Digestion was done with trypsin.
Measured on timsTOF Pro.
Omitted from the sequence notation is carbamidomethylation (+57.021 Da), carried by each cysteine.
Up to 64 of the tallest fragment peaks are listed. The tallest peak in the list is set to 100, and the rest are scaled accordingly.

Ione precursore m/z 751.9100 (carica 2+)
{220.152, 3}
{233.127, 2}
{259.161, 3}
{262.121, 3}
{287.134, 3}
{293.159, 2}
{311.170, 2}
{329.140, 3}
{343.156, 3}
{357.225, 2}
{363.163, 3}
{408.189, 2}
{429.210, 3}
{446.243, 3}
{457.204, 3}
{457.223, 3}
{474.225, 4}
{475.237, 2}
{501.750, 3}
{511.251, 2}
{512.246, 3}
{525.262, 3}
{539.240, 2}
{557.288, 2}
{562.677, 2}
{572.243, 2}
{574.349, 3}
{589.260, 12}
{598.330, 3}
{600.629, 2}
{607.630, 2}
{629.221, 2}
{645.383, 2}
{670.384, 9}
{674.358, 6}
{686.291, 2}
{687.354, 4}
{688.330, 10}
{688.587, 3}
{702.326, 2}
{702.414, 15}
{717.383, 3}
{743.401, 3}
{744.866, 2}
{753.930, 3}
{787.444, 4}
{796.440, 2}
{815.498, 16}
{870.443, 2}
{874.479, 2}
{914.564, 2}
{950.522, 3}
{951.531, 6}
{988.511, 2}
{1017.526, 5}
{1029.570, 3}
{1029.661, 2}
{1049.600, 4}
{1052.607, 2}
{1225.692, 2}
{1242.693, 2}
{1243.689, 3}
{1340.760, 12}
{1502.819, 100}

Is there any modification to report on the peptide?
No modification to report.

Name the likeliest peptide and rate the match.
YPNVDVIGASLLNK
Match confidence: very high
Other possibilities: none close

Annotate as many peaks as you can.
233.127 = a2, 311.170 = internal-PNV, 457.204 = b4-NH3, 525.262 = internal-PNVDV, 572.243 = b5-NH3, 574.349 = y5, 589.260 = b5, 645.383 = y6, 670.384 = y13²⁺, 688.330 = b6, 702.414 = y7, 743.401 = p-NH3²⁺, 815.498 = y8, 914.564 = y9, 1225.692 = y12-NH3, 1502.819 = p

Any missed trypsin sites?
None present.

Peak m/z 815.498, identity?
Peak m/z 815.498 -> y8: the last 8 residues (IGASLLNK), charge 1+.

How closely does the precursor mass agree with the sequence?
-5.7 ppm, based on a calculated m/z of 751.9143.

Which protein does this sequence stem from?
Uncharacterized protein (CCNA_01801, A0A0H3CAC3), residues 21 to 34.